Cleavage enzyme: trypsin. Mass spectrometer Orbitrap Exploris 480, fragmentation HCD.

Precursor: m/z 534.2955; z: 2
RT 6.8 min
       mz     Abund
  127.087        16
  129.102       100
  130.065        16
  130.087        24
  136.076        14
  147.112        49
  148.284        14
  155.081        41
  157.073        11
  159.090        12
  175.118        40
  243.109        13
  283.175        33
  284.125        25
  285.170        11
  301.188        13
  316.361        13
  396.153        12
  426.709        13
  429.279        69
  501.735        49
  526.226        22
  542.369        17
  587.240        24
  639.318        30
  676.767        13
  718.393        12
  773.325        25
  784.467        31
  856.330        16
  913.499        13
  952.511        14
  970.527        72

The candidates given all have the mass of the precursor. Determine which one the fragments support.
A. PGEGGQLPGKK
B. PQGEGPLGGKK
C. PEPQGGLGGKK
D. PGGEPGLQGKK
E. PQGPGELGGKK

It is A, PGEGGQLPGKK.

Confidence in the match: 0.99
Peak annotations:
129.102 → y1-H2O
970.527 → y10
429.279 → y4
147.112 → y1
155.081 → b2
283.175 → int(PGK)
784.467 → y8
639.318 → b7
284.125 → b3
130.087 → y1-NH3
526.226 → b6
542.369 → y5
127.087 → a2
952.511 → y10-H2O
243.109 → int(GGQ)
913.499 → y9